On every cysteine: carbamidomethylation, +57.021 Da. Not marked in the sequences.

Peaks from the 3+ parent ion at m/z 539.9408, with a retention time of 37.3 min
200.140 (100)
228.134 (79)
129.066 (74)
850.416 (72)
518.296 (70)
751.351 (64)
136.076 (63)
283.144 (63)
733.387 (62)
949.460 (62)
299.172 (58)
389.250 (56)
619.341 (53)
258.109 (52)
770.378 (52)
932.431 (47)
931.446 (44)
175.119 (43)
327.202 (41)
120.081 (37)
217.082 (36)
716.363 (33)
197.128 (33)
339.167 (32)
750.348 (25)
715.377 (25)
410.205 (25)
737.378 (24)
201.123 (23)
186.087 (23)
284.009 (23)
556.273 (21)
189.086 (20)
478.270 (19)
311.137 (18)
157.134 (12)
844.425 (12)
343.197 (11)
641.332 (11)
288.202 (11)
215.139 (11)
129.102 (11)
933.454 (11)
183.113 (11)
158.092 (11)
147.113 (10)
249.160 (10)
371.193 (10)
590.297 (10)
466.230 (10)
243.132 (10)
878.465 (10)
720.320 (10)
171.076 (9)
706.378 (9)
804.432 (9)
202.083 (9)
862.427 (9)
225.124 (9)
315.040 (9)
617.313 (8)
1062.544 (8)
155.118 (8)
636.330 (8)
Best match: GAEINAISENTETLR 99%
Formula: C66H112N20O27
Error: -0.0 ppm
Protein match: Thrombospondin-2 (THBS2, P35442)
Position in protein: 231-245
Organism: Homo sapiens
Measured neutral mass: 1616.801 Da
Peaks accounted for:
200.140 (100) ?
228.134 (79) ?
129.066 (74) b2
850.416 (72) ?
518.296 (70) y4
751.351 (64) ?
136.076 (63) ?
283.144 (63) ?
733.387 (62) y6
949.460 (62) y8
299.172 (58) int. INA
389.250 (56) y3
619.341 (53) y5
258.109 (52) b3
770.378 (52) ?
932.431 (47) y8-17
931.446 (44) y8-18
175.119 (43) y1
327.202 (41) ?
120.081 (37) ?
217.082 (36) ?
716.363 (33) y6-17
197.128 (33) ?
339.167 (32) ?
750.348 (25) ?
715.377 (25) y6-18
410.205 (25) ?
737.378 (24) ?
201.123 (23) ?
186.087 (23) ?
284.009 (23) ?
556.273 (21) b6
189.086 (20) ?
478.270 (19) ?
311.137 (18) ?
157.134 (12) ?
844.425 (12) ?
343.197 (11) a4
641.332 (11) ?
288.202 (11) y2
215.139 (11) ?
129.102 (11) ?
933.454 (11) ?
183.113 (11) ?
158.092 (11) y1-17
147.113 (10) ?
249.160 (10) ?
371.193 (10) b4
590.297 (10) ?
466.230 (10) y8-18^2
243.132 (10) ?
878.465 (10) ?
720.320 (10) ?
171.076 (9) ?
706.378 (9) ?
804.432 (9) ?
202.083 (9) ?
862.427 (9) y7
225.124 (9) ?
315.040 (9) ?
617.313 (8) ?
1062.544 (8) y9
155.118 (8) ?
636.330 (8) ?

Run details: Source organism: Homo sapiens. Precursors were fragmented using HCD.